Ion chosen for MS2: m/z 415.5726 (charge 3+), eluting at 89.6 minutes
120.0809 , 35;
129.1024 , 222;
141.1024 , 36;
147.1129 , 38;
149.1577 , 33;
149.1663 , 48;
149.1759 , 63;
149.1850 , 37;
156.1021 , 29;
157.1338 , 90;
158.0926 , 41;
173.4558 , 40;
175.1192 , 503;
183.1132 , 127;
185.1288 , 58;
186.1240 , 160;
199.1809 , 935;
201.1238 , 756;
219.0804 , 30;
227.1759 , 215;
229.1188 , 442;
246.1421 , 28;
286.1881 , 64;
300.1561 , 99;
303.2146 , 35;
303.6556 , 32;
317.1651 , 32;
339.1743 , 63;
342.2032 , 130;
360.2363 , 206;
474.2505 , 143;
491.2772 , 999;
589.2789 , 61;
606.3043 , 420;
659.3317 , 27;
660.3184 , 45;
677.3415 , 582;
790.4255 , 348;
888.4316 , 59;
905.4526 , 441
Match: LLIDLADMGKR (near certain)
PTMs: none; Mass error: +0.1 ppm; Cleavages seen: 9 of 10; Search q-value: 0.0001; Protein match: Hydrolase, alpha/beta domain protein (HMPREF0397_0645, D5RBR0); Neutral mass: 1243.696 Da
Labelled peaks: internal-LA-28 (157.1338), y(1)-17 (158.0926), y(1) (175.1192), internal-LA (185.1288), internal-GK (186.1240), a(2) (199.1809), internal-ID-28 (201.1238), b(2) (227.1759), internal-ID (229.1188), y(4)(2+) (246.1421), y(2)-17 (286.1881), internal-DLA (300.1561), y(2) (303.2146), y(5)(2+) (303.6556), internal-MGK (317.1651), y(6)(2+) (339.1743), internal-LID (342.2032), y(3) (360.2363), y(4)-17 (474.2505), y(4) (491.2772), y(5)-17 (589.2789), y(5) (606.3043), y(6)-18 (659.3317), y(6)-17 (660.3184), y(6) (677.3415), y(7) (790.4255), y(8)-17 (888.4316), y(8) (905.4526)

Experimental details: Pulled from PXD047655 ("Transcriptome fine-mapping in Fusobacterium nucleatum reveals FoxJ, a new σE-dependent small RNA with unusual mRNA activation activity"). Organism of origin: Fusobacterium nucleatum subsp. nucleatum ATCC 23726. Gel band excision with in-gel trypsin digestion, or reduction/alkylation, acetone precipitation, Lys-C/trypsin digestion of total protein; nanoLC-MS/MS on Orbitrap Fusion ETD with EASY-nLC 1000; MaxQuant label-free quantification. Conditions of this sample: strain: ATCC 23726; material: cells; genome: NZ_CP028109.1. The peptides result from digestion with trypsin. MS/MS on Orbitrap Fusion, fragmentation by HCD.